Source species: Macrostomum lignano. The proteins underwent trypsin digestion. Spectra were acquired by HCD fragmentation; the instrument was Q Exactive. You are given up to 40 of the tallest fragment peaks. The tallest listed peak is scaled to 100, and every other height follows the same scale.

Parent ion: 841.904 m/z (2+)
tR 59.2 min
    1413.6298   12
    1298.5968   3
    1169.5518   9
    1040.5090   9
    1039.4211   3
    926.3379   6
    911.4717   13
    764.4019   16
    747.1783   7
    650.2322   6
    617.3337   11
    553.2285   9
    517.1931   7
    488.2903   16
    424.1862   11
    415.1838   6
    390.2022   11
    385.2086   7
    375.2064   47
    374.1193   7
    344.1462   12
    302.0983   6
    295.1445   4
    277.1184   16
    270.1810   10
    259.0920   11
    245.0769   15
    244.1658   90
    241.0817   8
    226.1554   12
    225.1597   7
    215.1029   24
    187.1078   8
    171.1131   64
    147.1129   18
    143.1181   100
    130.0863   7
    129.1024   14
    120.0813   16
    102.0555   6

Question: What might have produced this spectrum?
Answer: {"GIVDEEEFFEIMPK": "99%"}

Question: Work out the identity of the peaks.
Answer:
102.0555	immonium E
120.0813	immonium F
129.1024	y1-H2O
130.0863	y1-NH3
143.1181	a2
147.1129	y1
171.1131	b2
187.1078	int. VD-CO
215.1029	int. VD
226.1554	y2-H2O
241.0817	int. EE-H2O
244.1658	y2
245.0769	int. DE
259.0920	int. EE
270.1810	b3
277.1184	int. EF
295.1445	int. FF
344.1462	int. VDE
374.1193	int. DEE
375.2064	y3
385.2086	b4
390.2022	int. FEI
424.1862	int. EFF
488.2903	y4
553.2285	int. EEFF
617.3337	y5
764.4019	y6
911.4717	y7
1040.5090	y8
1169.5518	y9
1298.5968	y10
1413.6298	y11

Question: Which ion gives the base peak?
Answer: The peak at m/z 143.1181 belongs to a2, i.e. the first 2 residues (GI), charge 1+, minus CO.